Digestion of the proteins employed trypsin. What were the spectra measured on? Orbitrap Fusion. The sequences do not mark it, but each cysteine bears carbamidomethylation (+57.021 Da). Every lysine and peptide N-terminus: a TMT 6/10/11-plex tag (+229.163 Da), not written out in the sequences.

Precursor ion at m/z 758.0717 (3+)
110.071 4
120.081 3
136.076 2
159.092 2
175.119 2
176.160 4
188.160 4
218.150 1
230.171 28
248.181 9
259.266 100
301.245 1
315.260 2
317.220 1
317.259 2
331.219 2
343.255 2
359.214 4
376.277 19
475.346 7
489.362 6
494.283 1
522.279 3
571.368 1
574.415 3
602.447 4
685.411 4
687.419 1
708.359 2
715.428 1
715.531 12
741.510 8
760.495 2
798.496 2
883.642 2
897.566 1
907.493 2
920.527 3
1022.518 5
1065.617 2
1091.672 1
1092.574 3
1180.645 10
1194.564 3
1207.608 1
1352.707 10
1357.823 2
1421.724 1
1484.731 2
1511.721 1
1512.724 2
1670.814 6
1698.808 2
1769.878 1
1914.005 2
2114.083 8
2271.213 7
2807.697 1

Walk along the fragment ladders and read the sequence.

Neutral mass 2271.193 Da (precursor m/z 758.0717, 3+).

In the y series, reading runs from the C-terminus and begins at water plus a proton (19.018):
y1 376.277: +357.259 = K(+229.16)
y2 475.346: +99.069 = V
y3 574.415: +99.069 = V
y4 760.495: +186.080 = W
y5 920.527: +160.032 = C(+57.02)
y7 1092.574: +172.047 = a gap that fits D + G (order open)
y8 1207.608: +115.034 = D
y? 1914.005: +706.397 = an open gap
What remains between the final y ion and the whole peptide (MH+)? 358.20 = E with the terminal +229.16

With a proton (1.007) as the starting point, the b ladder from the N-terminus reads:
b1 359.214: +358.207 = E with the terminal +229.16
b2 522.279: +163.065 = Y
b3 708.359: +186.080 = W
b4 1065.617: +357.258 = K(+229.16)
b5 1180.645: +115.028 = D
b7 1352.707: +172.062 = a gap that fits D + G (order open)
b8 1512.724: +160.017 = C(+57.02)
b9 1698.808: +186.084 = W
Last b -> MH+ - H2O (whole peptide): 555.38 = an open gap

Result: EYWKD<172.062>CWVVK, incomplete where a mass is shown.

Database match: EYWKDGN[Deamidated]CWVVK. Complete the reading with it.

172.062 = GN[Deamidated] (calculated 172.048)
Total: 2271.197 Da calculated, 2271.193 Da from the precursor.

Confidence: 98%
Annotation:
136.08 → imm. Y
159.09 → imm. W
230.17 → cleaved tag
331.22 → a1
359.21 → b1
376.28 → y1
475.35 → y2
494.28 → a2
522.28 → b2
574.42 → y3
708.36 → b3
760.50 → y4
920.53 → y5
1065.62 → b4
1092.57 → y7
1180.65 → b5
1207.61 → y8
1352.71 → b7
1484.73 → a8
1512.72 → b8
1670.81 → a9
1698.81 → b9
1914.01 → y11